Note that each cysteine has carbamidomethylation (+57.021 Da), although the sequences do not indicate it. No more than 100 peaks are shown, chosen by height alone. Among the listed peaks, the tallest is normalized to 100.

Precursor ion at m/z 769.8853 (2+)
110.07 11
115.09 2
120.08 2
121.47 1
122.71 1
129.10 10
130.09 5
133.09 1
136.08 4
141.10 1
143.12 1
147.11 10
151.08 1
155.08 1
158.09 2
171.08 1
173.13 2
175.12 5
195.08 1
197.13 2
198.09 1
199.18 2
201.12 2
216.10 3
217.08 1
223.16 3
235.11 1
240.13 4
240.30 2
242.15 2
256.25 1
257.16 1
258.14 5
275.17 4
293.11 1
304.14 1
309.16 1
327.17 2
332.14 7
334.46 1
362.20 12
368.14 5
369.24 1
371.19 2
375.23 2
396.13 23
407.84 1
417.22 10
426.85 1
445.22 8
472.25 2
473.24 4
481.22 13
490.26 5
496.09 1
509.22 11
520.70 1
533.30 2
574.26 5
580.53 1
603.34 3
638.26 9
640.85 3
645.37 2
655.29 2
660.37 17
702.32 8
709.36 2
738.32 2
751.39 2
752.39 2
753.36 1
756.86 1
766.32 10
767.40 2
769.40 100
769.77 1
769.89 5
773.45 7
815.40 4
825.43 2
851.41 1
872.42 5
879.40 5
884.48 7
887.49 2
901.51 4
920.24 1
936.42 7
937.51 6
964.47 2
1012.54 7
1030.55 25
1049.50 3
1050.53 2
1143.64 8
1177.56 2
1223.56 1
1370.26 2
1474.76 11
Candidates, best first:
1. (pyro)-QM(ox)HIEQLGLQSQK (prob. 0.99)
PTMs: cyclisation to pyroglutamate on the N-terminus and oxidation on M2 | Theoretical neutral mass: 1537.7559 Da | Matched intensity: 58% | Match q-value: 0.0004 | Precursor neutral mass: 1537.756 Da | Stretches of unproven order: Q1-M2
Assigned peaks:
y9: 1030.55
b3: 396.13
y6: 660.37
a4: 481.22
y3: 362.20
b4: 509.22
Imm-H: 110.07
b6: 766.32
y1-H2O: 129.10
y1: 147.11
b5: 638.26
b6-CH4SO: 702.32
y10: 1143.64
b4-CH4SO: 445.22
y9-H2O: 1012.54
y7: 773.45
y8-NH3: 884.48
b8: 936.42
b3-CH4SO: 332.14
p²⁺: 769.89
y1-NH3: 130.09
b7: 879.40
b5-CH4SO: 574.26
a3: 368.14
y4: 490.26
y2-NH3: 258.14
b8-CH4SO: 872.42
y8: 901.51
y4-NH3: 473.24
y2: 275.17
b7-CH4SO: 815.40
internal QS: 216.10
b9: 1049.50
y11²⁺: 640.85
y5: 603.34
y4-H2O: 472.25
a6: 738.32
internal QL: 242.15
b10: 1177.56
internal IEQ: 371.19
a7: 851.41
internal QS-H2O: 198.09
y2-H2O: 257.16
b2-CH4SO: 195.08

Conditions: The study's record names Homo sapiens and Mus musculus. Sample details: strain: C2 myotubes; material: myotube lysate pull-down eluate (gel band). Digestion was done with trypsin. Tandem mass spectra were obtained on Q Exactive. Fragments with a clear isotope pattern were recalculated as singly charged ions.